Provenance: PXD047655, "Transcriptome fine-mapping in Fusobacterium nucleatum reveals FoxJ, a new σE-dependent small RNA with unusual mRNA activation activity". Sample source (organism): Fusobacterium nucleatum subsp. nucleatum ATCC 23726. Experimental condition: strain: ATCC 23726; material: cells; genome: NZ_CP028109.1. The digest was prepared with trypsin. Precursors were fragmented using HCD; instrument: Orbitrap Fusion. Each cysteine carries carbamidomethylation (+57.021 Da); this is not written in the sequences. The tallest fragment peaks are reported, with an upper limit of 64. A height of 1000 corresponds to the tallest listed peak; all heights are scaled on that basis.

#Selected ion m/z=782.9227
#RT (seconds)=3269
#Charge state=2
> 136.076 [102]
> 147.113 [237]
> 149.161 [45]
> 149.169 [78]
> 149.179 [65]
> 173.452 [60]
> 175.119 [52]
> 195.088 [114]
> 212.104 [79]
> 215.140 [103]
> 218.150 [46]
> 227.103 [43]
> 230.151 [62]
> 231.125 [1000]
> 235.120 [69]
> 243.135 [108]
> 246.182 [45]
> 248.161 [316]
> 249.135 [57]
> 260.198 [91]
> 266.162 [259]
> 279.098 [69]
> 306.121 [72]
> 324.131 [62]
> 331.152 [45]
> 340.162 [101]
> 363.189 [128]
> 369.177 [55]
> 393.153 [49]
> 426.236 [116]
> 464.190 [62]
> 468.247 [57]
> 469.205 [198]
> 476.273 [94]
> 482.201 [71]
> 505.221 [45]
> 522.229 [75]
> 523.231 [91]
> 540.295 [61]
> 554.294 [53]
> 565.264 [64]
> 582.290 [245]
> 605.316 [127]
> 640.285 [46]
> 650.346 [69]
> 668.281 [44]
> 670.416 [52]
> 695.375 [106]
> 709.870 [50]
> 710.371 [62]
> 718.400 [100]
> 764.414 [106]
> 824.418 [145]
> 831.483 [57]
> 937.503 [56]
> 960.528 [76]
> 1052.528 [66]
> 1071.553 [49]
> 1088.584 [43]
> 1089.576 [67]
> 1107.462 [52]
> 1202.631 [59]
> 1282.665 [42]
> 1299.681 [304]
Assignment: KHPNQELIEIDTK [near certain, 99%]
PTMs: none
Precursor error: +3.3 ppm
Explained intensity: 43%
Cleavages seen: 10 of 12
Protein's organism: Fusobacterium nucleatum
Residues the ladder does not order: K1-H2, P3-N4
Assignments: 248.161 y2 | 1299.681 y11 | 266.162 b2 | 582.290 int. PNQEL | 147.113 y1 | 469.205 int. PNQE | 363.189 y3 | 605.316 b5 | 695.375 int. PNQELI | 340.162 int. PNQ | 718.400 y6 | 476.273 y4 | 960.528 b8 | 650.346 y11^2+ | 1089.576 b9 | 230.151 y2-H2O | 710.371 b12^2+ isotope | 831.483 y7 | 249.135 b2-NH3 | 709.870 b12^2+ | 1071.553 b9-H2O | 1088.584 y9 | 1282.665 y11-NH3